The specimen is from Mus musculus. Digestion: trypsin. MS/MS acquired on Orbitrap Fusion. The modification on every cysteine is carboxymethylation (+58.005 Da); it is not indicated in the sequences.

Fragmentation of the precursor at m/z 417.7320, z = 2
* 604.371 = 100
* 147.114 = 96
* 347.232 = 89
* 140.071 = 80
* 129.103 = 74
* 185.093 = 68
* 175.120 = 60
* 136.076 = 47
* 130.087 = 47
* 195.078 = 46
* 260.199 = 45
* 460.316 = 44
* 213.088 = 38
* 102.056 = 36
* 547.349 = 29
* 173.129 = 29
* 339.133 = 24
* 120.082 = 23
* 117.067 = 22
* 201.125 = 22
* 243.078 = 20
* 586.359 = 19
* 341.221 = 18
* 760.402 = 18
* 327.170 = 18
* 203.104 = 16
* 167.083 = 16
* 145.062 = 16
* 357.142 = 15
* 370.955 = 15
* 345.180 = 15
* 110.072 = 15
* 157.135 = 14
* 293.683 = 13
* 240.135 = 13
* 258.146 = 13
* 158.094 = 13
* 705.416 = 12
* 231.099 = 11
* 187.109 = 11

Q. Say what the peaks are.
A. 147.114 (y1), 260.199 (y2), 347.232 (y3), 460.316 (y4), 547.349 (y5), 604.371 (y6), 705.416 (y7), 231.099 (b2), 129.103 (y1-H2O), 130.087 (y1-NH3), 586.359 (y6-H2O), 293.683 (y6-H2O^2), 213.088 (b2-H2O), 357.142 (b4-H2O), 102.056 (a1), 203.104 (a2), 117.067 (internal GS-CO), 145.062 (internal GS), 173.129 (internal SL-CO), 201.125 (internal SL), 240.135 (internal GSL-H2O), 258.146 (internal GSL), 345.180 (internal GSLS)

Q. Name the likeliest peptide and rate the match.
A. ETGSLSLK 99%

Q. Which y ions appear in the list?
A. y1, y2, y3, y4, y5, y6 and y7.